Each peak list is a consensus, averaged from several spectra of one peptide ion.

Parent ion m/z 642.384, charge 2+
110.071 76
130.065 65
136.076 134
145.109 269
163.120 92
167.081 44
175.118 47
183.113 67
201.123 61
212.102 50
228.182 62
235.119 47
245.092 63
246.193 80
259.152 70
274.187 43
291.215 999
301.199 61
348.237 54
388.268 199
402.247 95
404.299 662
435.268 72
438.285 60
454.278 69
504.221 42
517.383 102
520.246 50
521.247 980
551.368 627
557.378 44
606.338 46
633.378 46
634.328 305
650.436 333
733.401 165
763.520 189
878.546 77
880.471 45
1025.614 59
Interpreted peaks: y1 291.22 | y2 404.30 | y3 551.37 | y4 650.44 | y5 763.52 | y6 878.55 | y7 1025.61 | b1 259.15 | b3 521.25 | b4 634.33 | b5 733.40 | b6 880.47 | y1-17 274.19 | b3-17 504.22 | a4 606.34 | precursor-18(2+) 633.38 | tag ion 145.11
Proposed sequence: (+144.10)-NFDIVFLK(+144.10) - very strong
Chemical formula: C57[13C]6H98N12[15N]2O14
Monoisotopic mass: 1282.7529 Da

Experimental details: The sample is from Plasmodium falciparum. Fragmentation method: HCD.